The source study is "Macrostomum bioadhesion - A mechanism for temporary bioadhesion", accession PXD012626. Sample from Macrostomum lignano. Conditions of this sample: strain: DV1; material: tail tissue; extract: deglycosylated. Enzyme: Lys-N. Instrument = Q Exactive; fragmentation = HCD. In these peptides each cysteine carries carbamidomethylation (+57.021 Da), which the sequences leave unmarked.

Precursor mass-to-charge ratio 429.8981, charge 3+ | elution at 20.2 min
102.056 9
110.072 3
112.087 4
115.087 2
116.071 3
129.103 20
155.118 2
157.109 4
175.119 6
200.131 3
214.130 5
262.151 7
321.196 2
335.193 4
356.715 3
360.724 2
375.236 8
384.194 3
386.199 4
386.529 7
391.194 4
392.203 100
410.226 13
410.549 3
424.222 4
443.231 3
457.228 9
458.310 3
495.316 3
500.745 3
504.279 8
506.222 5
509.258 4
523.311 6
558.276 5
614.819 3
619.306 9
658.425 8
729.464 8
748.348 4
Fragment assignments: 375.236 is y3, 504.279 is y4, 619.306 is y5, 748.348 is y6, 157.109 is b2²⁺, 214.130 is b3²⁺, 335.193 is b5²⁺, 457.228 is b7²⁺, 500.745 is b8²⁺, 410.226 is b3-NH3, 523.311 is b4-NH3, 384.194 is b6-NH3²⁺, 424.222 is precursor-NH3³⁺, 102.056 is imm E, 112.087 is imm R-NH3
Putative IDs:
1. RRNLEDESRL (confident, 99%)
Modified residues: none
Molecular formula: C51H90N20O19
Bonds covered: 7 of 9
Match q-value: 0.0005
Measured neutral mass: 1286.672 Da
Specificity: one end was not made by the enzyme
Residues the ladder does not order: R9-L10